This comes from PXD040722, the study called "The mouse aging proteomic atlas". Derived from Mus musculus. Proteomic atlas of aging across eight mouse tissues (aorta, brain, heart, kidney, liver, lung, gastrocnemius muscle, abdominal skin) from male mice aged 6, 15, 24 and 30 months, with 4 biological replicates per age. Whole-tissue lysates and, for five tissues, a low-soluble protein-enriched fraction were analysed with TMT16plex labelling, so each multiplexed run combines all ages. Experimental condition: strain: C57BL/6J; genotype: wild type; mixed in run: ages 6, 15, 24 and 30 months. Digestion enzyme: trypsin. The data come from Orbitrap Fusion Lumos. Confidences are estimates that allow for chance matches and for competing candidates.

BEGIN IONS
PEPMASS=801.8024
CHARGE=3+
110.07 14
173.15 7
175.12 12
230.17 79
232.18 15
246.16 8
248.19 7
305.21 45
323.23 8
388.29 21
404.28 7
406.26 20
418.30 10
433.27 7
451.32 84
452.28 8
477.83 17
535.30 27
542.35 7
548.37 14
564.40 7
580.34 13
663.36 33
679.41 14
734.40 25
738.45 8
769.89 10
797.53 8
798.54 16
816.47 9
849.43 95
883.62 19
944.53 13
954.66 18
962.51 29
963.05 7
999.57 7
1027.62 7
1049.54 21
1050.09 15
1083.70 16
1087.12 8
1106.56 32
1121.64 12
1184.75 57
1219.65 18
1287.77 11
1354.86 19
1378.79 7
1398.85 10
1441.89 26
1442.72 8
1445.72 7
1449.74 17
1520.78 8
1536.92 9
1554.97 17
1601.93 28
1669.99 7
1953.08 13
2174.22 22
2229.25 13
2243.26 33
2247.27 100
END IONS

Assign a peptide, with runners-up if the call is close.
1) (tmtpro)-TEQADLSGITEAK(tmtpro)K(tmtpro)	very high, 99%

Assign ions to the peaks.
b_5 849.43, y_1 451.32, y_5 1184.75, tag ion 305.21, b_3 663.36, b_8 1106.56, b_6 962.51, b_2 535.30, y_8 1441.89, b_4 734.40, b_7 1049.54, b_1 406.26, y_7 1354.86, y_2 883.62, y_3 954.66, b_9 1219.65, y_9 1554.97, b_11 1449.74, y_3++ 477.83, y_4 1083.70, b_13 1953.08, b_12 1520.78, y_10 1669.99, y_13++ 999.57, y_4++ 542.35